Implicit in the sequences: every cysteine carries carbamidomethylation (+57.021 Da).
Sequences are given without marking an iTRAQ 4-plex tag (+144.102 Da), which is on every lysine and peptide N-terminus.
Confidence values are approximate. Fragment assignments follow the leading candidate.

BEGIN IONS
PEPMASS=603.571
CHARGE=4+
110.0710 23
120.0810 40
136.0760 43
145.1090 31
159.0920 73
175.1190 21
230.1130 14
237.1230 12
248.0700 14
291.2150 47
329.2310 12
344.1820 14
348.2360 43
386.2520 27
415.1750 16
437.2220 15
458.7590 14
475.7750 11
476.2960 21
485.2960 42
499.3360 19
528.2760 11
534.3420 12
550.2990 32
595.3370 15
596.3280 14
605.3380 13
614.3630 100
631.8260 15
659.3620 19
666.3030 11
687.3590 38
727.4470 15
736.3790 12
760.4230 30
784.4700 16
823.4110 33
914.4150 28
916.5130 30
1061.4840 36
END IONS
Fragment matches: 614.36 -> b5 | 291.22 -> y1 | 136.08 -> Imm-Y | 348.24 -> y2 | 485.30 -> y3 | 120.08 -> Imm-F | 145.11 -> tag ion | 760.42 -> y5 | 916.51 -> y7 | 386.25 -> b3 | 110.07 -> Imm-H | 499.34 -> b4 | 784.47 -> b7 | 631.83 -> y10++ | 727.45 -> b6 | 458.76 -> y7++ | 596.33 -> y4-NH3 | 248.07 -> int. SC | 329.23 -> b2
Leading candidate: AIGIDLGTTYSCVGVFQHGK - firm, 99%
Mods: only the fixed ones | Calculated monoisotopic mass: 2410.2559 Da | Share of listed intensity explained: 56% | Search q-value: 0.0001 | Specificity: one end was not made by the enzyme | Residues the ladder does not order: A1-I2, T8-Y10, S11-V13, G14-V15, F16-Q17

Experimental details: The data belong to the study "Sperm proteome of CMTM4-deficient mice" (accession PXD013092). The sample was prepared from Mus musculus. Sample conditions: material: sperm; itraq mix: Cmtm4 knockout and wild type. The peptides result from digestion with trypsin. Note that the instrument was Q Exactive.